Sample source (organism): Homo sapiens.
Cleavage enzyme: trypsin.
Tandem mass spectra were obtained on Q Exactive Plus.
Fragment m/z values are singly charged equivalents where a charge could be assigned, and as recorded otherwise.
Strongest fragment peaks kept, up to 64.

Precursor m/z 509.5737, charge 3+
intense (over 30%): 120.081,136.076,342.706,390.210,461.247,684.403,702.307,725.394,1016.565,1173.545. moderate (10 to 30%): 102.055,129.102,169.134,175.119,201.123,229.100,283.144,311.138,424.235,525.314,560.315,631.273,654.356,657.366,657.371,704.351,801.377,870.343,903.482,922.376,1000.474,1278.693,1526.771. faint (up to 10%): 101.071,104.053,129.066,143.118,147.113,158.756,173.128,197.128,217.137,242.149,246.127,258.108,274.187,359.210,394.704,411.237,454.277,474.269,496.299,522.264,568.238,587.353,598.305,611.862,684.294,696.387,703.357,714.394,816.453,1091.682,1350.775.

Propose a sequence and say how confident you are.
FYEQMNGPVAGASR (confident)

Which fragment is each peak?
y5: 461.247
imm. Y: 136.076
y4: 390.210
imm. F: 120.081
a2: 283.144
b7: 870.343
y6: 560.315
y7: 657.366
y1: 175.119
b2: 311.138
imm. E: 102.055
y8: 714.394
imm. M: 104.053
b4: 568.238
imm. Q: 101.071
y8-H2O: 696.387

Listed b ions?
b2, b4 and b7.

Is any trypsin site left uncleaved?
No.